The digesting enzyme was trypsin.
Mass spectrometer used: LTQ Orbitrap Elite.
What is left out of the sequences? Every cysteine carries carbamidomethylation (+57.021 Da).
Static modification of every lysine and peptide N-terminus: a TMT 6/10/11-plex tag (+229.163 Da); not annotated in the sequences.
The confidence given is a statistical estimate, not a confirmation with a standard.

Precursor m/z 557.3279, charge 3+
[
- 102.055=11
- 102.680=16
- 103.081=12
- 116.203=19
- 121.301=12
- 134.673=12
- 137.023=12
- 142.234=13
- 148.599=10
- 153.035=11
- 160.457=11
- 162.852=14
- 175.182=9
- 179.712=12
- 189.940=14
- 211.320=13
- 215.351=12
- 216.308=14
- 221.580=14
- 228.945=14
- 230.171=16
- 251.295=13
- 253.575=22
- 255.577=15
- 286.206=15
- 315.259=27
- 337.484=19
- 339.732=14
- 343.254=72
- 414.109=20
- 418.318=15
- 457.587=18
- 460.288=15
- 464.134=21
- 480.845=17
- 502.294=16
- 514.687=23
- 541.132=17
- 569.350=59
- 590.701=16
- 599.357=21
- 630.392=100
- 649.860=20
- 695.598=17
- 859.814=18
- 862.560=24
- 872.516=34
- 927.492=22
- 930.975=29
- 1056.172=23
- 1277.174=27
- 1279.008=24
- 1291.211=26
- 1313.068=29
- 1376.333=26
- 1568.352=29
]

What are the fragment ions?
m/z 460.288: y4
m/z 630.392: y6 +GL
m/z 872.516: y8 +EL
m/z 343.254: b1 +I
m/z 569.350: b3 +PE
m/z 927.492: b6 +TQE
m/z 315.259: a1
m/z 102.055: immonium E
m/z 230.171: cleaved tag

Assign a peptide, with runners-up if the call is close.
* IPETQELGLAITR: 99%

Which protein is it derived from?
Protocadherin Fat 4 (MGAL_10B068602, A0A8B6FW24), residues 261 to 273.

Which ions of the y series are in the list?
y4, y6 and y8.